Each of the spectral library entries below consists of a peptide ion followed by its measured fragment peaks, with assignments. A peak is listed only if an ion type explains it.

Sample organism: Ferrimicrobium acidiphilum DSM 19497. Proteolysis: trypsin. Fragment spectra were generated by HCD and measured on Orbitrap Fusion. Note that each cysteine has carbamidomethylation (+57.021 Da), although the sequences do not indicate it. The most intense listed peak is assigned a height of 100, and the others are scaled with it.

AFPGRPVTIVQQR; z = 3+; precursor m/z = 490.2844
175.119 1 y1
191.118 21 a2
219.113 5 b2
265.656 1 y4^2
303.178 2 y2
311.183 3 int(PGR)
417.582 17 y11^3
431.236 7 y3
507.304 1 int(PGRPV)
530.304 10 y4
577.343 6 y10^2
608.352 4 int(PGRPVT)
617.357 3 y11-NH3^2
625.870 100 y11^2
643.388 2 y5
744.433 1 y6
940.552 5 y8
Reliability: secure, 99%

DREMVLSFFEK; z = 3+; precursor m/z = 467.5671
129.102 6 y1-H2O
147.112 10 y1
207.112 10 int(SF-CO)
235.108 7 int(SF)
258.145 12 y2-H2O
276.155 10 y2
277.118 6 int(FE)
401.177 26 b3
423.223 26 y3
504.223 13 a4
532.218 79 b4
570.293 27 y4
603.292 35 a5
631.286 100 b5
657.324 84 y5
716.377 7 a6
744.374 16 b6
770.408 37 y6
Reliability: secure, 99%

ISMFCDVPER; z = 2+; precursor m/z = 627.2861
120.081 18 imm. F
175.119 27 y1
197.129 16 int(VP)
314.150 20 b3-H2O
401.216 41 y3
500.286 45 y4
615.317 35 y5
775.342 74 y6
922.414 100 y7
1053.441 36 y8
1140.482 87 y9
Reliability: secure, 99%